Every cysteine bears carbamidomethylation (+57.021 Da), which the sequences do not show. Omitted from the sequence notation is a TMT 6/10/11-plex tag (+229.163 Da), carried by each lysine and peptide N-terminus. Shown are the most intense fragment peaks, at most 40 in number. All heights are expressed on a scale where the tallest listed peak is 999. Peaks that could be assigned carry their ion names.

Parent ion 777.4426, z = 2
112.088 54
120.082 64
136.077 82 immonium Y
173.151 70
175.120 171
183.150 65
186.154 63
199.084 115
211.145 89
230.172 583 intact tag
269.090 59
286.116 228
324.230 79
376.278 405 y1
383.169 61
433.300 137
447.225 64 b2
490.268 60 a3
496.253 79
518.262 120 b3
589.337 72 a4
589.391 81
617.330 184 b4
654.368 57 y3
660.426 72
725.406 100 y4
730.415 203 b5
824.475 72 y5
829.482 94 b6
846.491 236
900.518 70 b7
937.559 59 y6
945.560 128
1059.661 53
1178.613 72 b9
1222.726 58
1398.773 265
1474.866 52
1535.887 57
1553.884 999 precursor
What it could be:
1. GCAVLVAYDK [secure, 99%]
Theoretical neutral mass: 1552.8689 Da
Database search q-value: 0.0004
Species: Cupriavidus necator
Precursor neutral mass: 1552.871 Da

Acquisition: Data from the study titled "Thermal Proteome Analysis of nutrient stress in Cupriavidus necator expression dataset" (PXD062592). The sample comes from Cupriavidus necator H16. Recorded for this sample: strain: H16; material: cells. Digestion: trypsin. Spectra from Q Exactive. The software merged each recognised isotope cluster into one peak at charge 1.